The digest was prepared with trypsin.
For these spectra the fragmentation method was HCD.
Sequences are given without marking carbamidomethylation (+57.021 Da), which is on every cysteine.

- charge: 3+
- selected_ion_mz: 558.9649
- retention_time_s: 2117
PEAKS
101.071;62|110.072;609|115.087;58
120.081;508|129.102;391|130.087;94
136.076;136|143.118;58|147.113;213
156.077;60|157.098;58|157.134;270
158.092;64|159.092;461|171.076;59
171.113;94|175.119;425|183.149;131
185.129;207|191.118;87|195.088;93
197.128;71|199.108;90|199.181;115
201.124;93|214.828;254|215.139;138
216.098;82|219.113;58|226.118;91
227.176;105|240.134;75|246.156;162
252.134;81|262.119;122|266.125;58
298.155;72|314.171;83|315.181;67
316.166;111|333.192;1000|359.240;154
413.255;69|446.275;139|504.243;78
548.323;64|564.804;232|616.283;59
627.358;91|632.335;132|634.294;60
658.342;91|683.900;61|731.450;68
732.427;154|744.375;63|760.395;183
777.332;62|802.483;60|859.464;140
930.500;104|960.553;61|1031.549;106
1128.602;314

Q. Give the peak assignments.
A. 120.081: imm F, 175.119: y1, 1128.602: y10, 157.134: a2, 564.804: y10(2+), 185.129: b2, 760.395: y6, 246.156: y2, 859.464: y7, 632.335: y5, 1031.549: y9, 930.500: y8, 504.243: y4, 158.092: y1-NH3, 101.071: imm Q

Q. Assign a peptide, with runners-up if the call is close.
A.
1) IAFNTPTAVQKEEAR - 99%

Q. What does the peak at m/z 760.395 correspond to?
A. The signal at m/z 760.395 is annotated y6: the last 6 residues (QKEEAR), charge 1+.

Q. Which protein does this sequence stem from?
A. Integral membrane protein 2A (ITM2A, O43736, Homo sapiens), residues 4 to 18.